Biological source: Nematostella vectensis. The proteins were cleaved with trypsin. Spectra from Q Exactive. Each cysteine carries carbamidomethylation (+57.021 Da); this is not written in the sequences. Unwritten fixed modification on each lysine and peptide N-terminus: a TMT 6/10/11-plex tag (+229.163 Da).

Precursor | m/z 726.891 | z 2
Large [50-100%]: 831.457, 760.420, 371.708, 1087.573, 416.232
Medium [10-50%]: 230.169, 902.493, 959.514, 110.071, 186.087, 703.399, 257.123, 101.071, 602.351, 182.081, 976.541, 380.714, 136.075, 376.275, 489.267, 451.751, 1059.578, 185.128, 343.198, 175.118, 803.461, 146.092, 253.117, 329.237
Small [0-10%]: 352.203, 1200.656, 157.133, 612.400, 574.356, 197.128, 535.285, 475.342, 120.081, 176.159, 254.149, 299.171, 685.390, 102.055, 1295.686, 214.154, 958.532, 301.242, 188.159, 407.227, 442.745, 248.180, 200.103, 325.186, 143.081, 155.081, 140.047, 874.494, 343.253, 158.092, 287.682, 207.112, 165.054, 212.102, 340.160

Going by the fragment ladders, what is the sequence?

With a charge of 2+, the precursor at m/z 726.891 amounts to 1451.767 Da as a neutral molecule.

The b-ion series, read from the N-terminus, with a start of 1.007 (one proton):
b1 329.237: +328.230 = V with the terminal +229.16
b2 489.267: +160.030 = C(+57.02)
b3 602.351: +113.084 = L/I
b4 703.399: +101.048 = T
b5 760.420: +57.021 = G
b6 831.457: +71.037 = A
b7 902.493: +71.036 = A
b8 959.514: +57.021 = G
b9 1087.573: +128.059 = Q
b10 1200.656: +113.083 = L/I
How far from the last b ion to MH+ minus water? 234.11 = tentatively A + Y, or F + S, or H + P, order unknown

Together the steps give VCLTGAAGQL[234.11 Da], with each open stretch written as its mass. Mass does not tell L from I, so L stands for either.

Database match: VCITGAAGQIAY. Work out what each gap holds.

AY accounts for the 234.11 gap (calc. 234.100).
Whole peptide: calculated 1451.765 Da, measured 1451.767.

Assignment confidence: confident
Peaks accounted for:
  101.071 Q immonium
  136.075 Y immonium
  143.081 int. AA
  157.133 int. IA-CO
  158.092 int. GQ-CO
  182.081 y1
  185.128 int. IA
  186.087 int. GQ
  200.103 int. GAA
  230.169 cleaved tag
  253.117 y2
  257.123 int. AGQ
  299.171 int. GQI
  301.242 a1
  329.237 b1
  343.198 int. ITGA
  489.267 b2
  574.356 a3
  602.351 b3
  685.390 b4-H2O
  703.399 b4
  760.420 b5
  803.461 a6
  831.457 b6
  874.494 a7
  902.493 b7
  959.514 b8
  1059.578 a9
  1087.573 b9
  1200.656 b10